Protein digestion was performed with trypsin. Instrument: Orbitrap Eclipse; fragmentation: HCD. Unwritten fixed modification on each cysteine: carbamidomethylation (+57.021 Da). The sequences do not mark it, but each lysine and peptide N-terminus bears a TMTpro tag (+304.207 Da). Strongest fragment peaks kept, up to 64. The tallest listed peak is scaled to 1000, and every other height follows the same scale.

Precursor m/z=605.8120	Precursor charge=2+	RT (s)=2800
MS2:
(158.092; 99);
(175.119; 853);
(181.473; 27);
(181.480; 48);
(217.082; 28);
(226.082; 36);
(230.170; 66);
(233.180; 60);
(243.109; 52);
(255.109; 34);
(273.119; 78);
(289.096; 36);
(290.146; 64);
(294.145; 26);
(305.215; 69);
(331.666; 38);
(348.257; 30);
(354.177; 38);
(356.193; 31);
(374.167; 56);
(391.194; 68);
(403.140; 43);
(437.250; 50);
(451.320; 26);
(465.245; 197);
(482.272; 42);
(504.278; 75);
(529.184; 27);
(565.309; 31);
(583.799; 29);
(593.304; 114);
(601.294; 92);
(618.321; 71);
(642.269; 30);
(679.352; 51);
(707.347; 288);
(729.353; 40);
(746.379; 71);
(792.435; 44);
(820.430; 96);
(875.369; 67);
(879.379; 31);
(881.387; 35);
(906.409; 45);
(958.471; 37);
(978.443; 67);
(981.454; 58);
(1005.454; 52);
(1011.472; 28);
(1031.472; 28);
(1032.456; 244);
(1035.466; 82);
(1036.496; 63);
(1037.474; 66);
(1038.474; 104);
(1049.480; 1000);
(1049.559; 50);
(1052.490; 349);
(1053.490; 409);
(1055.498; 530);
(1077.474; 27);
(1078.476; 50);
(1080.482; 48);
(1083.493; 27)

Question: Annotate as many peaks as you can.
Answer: 158.09 -> y1-NH3, 175.12 -> y1, 273.12 -> y2-NH3, 290.15 -> y2, 305.22 -> whole tag, 356.19 -> internal QNL, 374.17 -> y3-NH3, 391.19 -> y3, 437.25 -> a1, 465.25 -> b1, 504.28 -> y4, 565.31 -> a2, 593.30 -> b2, 601.29 -> y5-NH3, 618.32 -> y5, 679.35 -> a3, 707.35 -> b3, 729.35 -> y6-NH3, 746.38 -> y6, 792.44 -> a4, 820.43 -> b4, 1036.50 -> b6

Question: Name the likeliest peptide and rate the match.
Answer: CQNLTDR
Conf.: firm

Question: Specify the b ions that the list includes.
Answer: b1, b2, b3, b4 and b6.

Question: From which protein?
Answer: Elongation factor Ts, mitochondrial (Tsfm, Q9CZR8, Mus musculus), residues 148 to 154.

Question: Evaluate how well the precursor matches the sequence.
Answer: Computed m/z 605.8121, giving -0.2 ppm error.